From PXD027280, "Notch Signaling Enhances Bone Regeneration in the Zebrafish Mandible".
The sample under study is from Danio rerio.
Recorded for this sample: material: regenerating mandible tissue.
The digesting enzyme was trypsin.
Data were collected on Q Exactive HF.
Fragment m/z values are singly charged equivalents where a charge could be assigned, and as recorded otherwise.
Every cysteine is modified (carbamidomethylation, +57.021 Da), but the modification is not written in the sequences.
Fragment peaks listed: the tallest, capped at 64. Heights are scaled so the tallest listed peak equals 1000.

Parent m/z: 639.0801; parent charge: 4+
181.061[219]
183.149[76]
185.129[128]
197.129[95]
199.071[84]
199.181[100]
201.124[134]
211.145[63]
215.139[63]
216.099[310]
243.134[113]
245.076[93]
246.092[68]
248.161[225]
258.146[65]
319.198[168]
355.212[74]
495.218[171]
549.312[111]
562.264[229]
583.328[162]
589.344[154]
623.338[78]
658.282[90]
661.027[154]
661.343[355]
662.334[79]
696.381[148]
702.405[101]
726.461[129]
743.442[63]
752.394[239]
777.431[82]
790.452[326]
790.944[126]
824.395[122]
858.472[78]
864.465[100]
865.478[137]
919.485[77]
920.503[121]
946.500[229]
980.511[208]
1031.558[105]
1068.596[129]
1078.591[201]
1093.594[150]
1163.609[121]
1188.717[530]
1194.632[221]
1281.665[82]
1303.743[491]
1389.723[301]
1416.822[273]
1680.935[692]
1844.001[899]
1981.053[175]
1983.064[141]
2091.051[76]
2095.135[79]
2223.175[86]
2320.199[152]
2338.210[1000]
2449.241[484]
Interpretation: SQDELHYTYLDTFGRPVLVATK
Assignment confidence: 0.99
Mass error: +0.1 ppm; Explained intensity: 54%; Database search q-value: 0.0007; Protein's organism: Danio rerio; Stretches of unproven order: S1-Q2, E4-L5, T12-V19, T21-K22
Matched peaks:
2338.21: y_20
1844.00: y_16
1680.94: y_15
1188.72: y_11
1303.74: y_12
2449.24: y_21-NH3
790.45: y_14(2+)
216.10: b_2
1416.82: y_13
248.16: y_2
1981.05: y_17
495.22: int. DELH
319.20: y_3
661.03: y_17(3+)
2320.20: y_20-H2O
201.12: y_4-NH3(2+)
243.13: int. EL
197.13: int. PV
245.08: int. DE
2223.18: y_19
199.07: b_2-NH3
215.14: int. EL-CO